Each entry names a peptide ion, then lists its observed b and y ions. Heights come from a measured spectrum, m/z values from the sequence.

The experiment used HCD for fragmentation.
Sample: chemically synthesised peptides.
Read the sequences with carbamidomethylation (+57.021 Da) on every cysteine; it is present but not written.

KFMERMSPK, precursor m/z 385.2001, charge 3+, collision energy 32
147.113 26 y1
244.166 63 y2
276.171 3 b2
309.673 4 y5^2
331.198 12 y3
346.681 7 b5^2
374.195 9 y6^2
407.211 2 b3
412.201 3 b6^2
439.715 48 y7^2
455.717 12 b7^2
462.238 4 y4
513.249 100 y8^2
536.254 3 b4
618.339 8 y5
747.382 42 y6
878.422 34 y7
910.427 2 b7

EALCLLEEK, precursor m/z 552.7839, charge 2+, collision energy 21
147.113 17 y1
201.087 35 b2
276.155 34 y2
314.171 11 b3
396.202 46 y6^2
405.198 72 y3
452.744 100 y7^2
474.202 5 b4
488.263 6 y8^2
518.282 83 y4
587.286 5 b5
631.366 90 y5
700.370 5 b6
791.397 81 y6
829.412 2 b7
904.481 33 y7
958.455 1 b8
975.518 3 y8

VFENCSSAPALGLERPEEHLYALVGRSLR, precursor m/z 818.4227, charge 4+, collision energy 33
175.119 20 y1
247.144 44 b2
376.187 10 b3
490.230 8 b4
588.358 2 y5
599.336 4 y15^3
642.880 8 y11^2
650.260 5 b5
699.052 7 y18^3
707.402 6 y12^2
736.746 4 y19^3
760.425 7 y20^3
792.776 100 y21^3
816.455 39 y22^3
820.449 8 y14^2
824.393 2 b22^3
845.466 55 y23^3
874.477 92 y24^3
898.500 6 y15^2
927.820 47 y25^3
965.835 45 y26^3
966.152 64 b26^3
1008.849 33 y27^3
1188.661 9 y21^2

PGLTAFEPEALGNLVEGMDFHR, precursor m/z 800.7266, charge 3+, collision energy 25
155.081 21 b2
175.119 15 y1
268.166 35 b3
312.178 10 y2
369.213 20 b4
381.671 13 y6^2
440.250 30 b5
446.193 11 y7^2
459.246 13 y3
495.727 20 y8^2
552.269 11 y9^2
574.273 13 y4
587.319 25 b6
609.290 8 y10^2
637.801 13 y11^2
694.343 6 y12^2
705.314 9 y5
716.361 63 b7
729.862 5 y13^2
762.335 61 y6
842.909 82 y15^2
891.378 100 y7
907.431 23 y16^2
942.457 6 b9
980.965 35 y17^2
990.446 54 y8
1013.494 25 b10
1016.483 31 y18^2
1067.007 34 y19^2
1103.530 9 y9
1113.530 5 b21^2
1123.549 7 y20^2
1126.578 14 b11
1152.060 9 y21^2
1183.599 9 b12
1217.573 8 y10
1274.595 15 y11
1297.642 30 b13
1410.726 12 b14